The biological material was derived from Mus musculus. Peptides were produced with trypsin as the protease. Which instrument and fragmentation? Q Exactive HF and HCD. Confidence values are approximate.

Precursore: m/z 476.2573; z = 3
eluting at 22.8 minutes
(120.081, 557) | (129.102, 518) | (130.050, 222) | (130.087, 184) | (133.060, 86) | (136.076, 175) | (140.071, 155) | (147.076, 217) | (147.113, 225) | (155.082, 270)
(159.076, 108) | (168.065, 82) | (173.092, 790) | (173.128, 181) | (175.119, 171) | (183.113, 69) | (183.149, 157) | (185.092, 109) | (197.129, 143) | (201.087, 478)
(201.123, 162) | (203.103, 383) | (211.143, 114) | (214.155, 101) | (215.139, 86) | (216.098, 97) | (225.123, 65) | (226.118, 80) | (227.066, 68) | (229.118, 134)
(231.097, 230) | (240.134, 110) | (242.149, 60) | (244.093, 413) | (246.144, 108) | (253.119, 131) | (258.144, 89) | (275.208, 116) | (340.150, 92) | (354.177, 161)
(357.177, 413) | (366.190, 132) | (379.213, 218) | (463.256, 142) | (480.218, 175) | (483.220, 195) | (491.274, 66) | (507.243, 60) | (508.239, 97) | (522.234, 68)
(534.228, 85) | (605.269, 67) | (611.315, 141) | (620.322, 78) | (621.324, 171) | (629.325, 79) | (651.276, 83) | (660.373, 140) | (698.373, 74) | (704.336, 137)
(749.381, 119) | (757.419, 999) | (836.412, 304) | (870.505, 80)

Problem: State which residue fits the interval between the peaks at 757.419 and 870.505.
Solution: Delta = 113.086; match: leucine or isoleucine (L/I) (residue mass 113.084).

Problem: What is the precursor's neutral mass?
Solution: Neutral mass: 1425.750 Da; formula: (m/z − 1.00728) × 3.

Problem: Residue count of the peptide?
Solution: Length: 13 residues.

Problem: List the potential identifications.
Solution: AELDQLPGAQEKK
Assignment confidence: 99%

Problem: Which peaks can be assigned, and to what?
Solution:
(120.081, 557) none | (129.102, 518) y1-H2O+ | (130.050, 222) none | (130.087, 184) y1-NH3+ | (133.060, 86) none | (136.076, 175) none | (140.071, 155) none | (147.076, 217) none | (147.113, 225) y1+ | (155.082, 270) none
(159.076, 108) none | (168.065, 82) none | (173.092, 790) a2+ | (173.128, 181) none | (175.119, 171) none | (183.113, 69) none | (183.149, 157) none | (185.092, 109) none | (197.129, 143) none | (201.087, 478) b2+
(201.123, 162) none | (203.103, 383) none | (211.143, 114) none | (214.155, 101) none | (215.139, 86) none | (216.098, 97) none | (225.123, 65) none | (226.118, 80) internal PGA | (227.066, 68) none | (229.118, 134) none
(231.097, 230) none | (240.134, 110) none | (242.149, 60) none | (244.093, 413) none | (246.144, 108) none | (253.119, 131) none | (258.144, 89) y4-NH3++ | (275.208, 116) y2+ | (340.150, 92) none | (354.177, 161) internal PGAQ
(357.177, 413) internal LDQ | (366.190, 132) none | (379.213, 218) y7++ | (463.256, 142) none | (480.218, 175) none | (483.220, 195) internal PGAQE | (491.274, 66) y9-NH3++ | (507.243, 60) none | (508.239, 97) none | (522.234, 68) none
(534.228, 85) none | (605.269, 67) none | (611.315, 141) internal PGAQEK | (620.322, 78) none | (621.324, 171) none | (629.325, 79) none | (651.276, 83) none | (660.373, 140) y6+ | (698.373, 74) none | (704.336, 137) none
(749.381, 119) b7-H2O+ | (757.419, 999) y7+ | (836.412, 304) none | (870.505, 80) y8+

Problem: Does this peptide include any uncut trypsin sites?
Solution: missed=1; after K12.

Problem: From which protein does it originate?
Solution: Broad substrate specificity ATP-binding cassette transporter ABCG2 (Abcg2, Q7TMS5), residues 347 to 359.

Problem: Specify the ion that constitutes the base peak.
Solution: m/z 757.419 is assigned as y7+, that is, the last 7 residues (PGAQEKK), charge 1+.

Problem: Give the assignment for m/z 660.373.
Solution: The ion y6+ gives the peak at m/z 660.373; it corresponds to the last 6 residues (GAQEKK), charge 1+.